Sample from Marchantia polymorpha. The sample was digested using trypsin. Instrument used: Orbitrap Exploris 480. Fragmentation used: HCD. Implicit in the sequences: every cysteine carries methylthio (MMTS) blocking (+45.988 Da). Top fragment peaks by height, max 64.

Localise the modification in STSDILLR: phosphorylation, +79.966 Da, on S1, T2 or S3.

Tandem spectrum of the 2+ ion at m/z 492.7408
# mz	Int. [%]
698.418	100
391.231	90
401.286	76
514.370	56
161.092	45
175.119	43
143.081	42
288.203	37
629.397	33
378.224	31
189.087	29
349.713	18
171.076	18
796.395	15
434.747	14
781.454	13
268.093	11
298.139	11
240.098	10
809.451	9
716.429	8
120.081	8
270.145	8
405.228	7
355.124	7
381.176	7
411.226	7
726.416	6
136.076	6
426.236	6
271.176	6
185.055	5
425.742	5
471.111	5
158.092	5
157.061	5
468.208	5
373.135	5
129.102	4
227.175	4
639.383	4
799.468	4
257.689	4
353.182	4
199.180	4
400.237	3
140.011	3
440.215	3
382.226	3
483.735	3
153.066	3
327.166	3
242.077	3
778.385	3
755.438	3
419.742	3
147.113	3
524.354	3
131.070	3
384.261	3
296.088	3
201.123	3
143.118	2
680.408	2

When tested against b2 at 189.087 and y6 at 796.395, the placement at S3 holds and the placement at T2 does not. On the basis of b2 at 189.087 and y6 at 796.395, the site that fits is S3, not S1. Modified at S3: STS(+79.97)DILLR.

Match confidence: 99%
Peak identities: 175.119: y1; 288.203: y2; 401.286: y3; 514.370: y4; 257.689: y4²⁺; 629.397: y5; 796.395: y6; 189.087: b2; 471.111: b4; 158.092: y1-NH3; 271.176: y2-NH3; 384.261: y3-NH3; 698.418: y6-H3PO4; 778.385: y6-H2O; 349.713: y6-H3PO4²⁺; 799.468: y7-H3PO4; 400.237: y7-H3PO4²⁺; 171.076: b2-H2O; 373.135: b4-H3PO4; 161.092: a2; 483.735: p-H2O²⁺; 199.180: int. IL-CO; 227.175: int. IL